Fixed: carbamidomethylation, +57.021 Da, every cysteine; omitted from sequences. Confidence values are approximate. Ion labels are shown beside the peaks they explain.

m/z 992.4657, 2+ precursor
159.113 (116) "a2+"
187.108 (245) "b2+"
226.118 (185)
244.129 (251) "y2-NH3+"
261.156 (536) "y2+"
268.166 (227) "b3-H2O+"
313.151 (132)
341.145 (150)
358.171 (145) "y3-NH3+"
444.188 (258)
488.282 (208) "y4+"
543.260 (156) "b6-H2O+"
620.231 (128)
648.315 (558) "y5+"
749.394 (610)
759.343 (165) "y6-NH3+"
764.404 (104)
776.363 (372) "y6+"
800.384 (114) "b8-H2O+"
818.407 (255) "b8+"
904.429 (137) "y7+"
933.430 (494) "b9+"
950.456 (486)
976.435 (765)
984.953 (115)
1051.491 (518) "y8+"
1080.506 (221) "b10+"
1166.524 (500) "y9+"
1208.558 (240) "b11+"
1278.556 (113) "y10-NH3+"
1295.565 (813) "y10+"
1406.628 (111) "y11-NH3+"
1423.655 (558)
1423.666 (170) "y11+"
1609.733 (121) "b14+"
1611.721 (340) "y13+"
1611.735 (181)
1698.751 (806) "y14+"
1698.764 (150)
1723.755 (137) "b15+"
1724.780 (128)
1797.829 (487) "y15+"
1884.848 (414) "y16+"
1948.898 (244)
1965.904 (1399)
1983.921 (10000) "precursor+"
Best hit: VSVSGMKEDFQQCLNNK - very strong
PTMs: only the fixed ones; Calculated mass: 1982.9190 Da; Explained intensity: 77%; Protein: Cytoplasmic aconitate hydratase (NEMVEDRAFT_v1g93721, A7RU37); Taxon: Nematostella vectensis; Stretches of unproven order: G5-M6, N16-K17

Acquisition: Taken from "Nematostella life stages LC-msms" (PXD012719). Derived from Nematostella vectensis. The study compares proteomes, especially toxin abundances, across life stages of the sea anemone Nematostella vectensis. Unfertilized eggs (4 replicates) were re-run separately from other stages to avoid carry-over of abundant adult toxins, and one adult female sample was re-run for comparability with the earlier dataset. The peptides result from digestion with trypsin. The data come from Q Exactive. Processing: isotope clusters collapsed and converted to charge 1; other peaks left as measured.